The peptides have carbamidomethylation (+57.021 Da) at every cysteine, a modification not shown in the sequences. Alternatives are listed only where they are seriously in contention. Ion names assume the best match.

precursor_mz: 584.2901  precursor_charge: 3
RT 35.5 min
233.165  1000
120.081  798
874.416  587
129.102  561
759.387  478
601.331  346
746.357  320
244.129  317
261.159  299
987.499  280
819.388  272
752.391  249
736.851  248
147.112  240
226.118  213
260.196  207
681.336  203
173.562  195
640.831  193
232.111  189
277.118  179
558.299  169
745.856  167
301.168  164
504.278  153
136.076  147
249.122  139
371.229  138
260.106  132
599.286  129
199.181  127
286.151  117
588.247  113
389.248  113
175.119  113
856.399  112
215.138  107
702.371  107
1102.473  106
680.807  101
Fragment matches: {"y1 +K": 147.112, "y2 +I": 260.196, "y6": 702.371, "y7 +G": 759.387, "y8 +D": 874.416, "y9 +I": 987.499, "y10^2 +K": 558.299, "y12^2 +MD": 681.336, "y13^2 +E": 745.856, "y14^2 +F": 819.388, "b2 +LF": 261.159, "y1-H2O": 129.102, "y3-H2O": 371.229, "y8-H2O": 856.399, "y13-H2O^2": 736.851, "b6-H2O": 746.357, "a2": 233.165, "int DK": 244.129, "int FE-CO": 249.122, "int FE": 277.118, "immonium F": 120.081}
Rank 1: LFEMDKIDGPSEEIK
Estimated probability: 99%
Chemical formula: C77H123N17O27S | Observed mass: 1749.848 Da

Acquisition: Digested with trypsin. The instrument used was Orbitrap Fusion.